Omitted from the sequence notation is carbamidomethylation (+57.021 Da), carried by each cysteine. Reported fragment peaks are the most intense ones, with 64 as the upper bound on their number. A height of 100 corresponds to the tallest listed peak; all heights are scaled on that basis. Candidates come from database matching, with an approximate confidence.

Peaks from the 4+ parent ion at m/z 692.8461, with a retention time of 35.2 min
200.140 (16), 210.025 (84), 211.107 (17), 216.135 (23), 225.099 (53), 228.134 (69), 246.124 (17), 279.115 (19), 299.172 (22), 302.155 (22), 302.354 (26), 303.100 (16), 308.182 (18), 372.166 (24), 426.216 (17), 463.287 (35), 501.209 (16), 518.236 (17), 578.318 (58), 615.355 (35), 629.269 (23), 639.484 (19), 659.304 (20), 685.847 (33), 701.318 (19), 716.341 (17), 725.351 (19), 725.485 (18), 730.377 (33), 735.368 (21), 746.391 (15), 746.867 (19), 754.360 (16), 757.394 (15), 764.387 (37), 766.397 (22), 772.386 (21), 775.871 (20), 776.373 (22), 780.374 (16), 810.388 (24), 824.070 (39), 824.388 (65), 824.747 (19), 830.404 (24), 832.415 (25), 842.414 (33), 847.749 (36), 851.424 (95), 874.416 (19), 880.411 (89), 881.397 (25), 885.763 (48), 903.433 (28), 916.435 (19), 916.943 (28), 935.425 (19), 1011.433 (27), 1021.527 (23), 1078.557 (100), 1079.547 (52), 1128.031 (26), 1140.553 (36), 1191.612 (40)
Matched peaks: y4 (463.287), y5 +D (578.318), y6 +W (764.387), y7 +S (851.424), y7^2 (426.216), y9 +GL (1021.527), y10 +G (1078.557), y13^2 +MFI (735.368), y20^2 (1128.031), y22^3 +SK (824.070), y23^3 +A (847.749), y24^3 +N (885.763), b2 +IN (228.134), b3 +A (299.172), b16^2 (874.416), y6-18 (746.391), b2-17 (211.107), b14-18^2 (780.374), a2 (200.140)
First choice: INASKNQQDDGKMFIGGLSWDTSKK, probability 90%
Theoretical neutral mass: 2767.3599 Da
Error: -1.7 ppm
Share of listed intensity explained: 36%
Species: Homo sapiens

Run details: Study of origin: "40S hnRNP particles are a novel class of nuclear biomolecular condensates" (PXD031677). Sample: Homo sapiens. Proteins were digested with trypsin.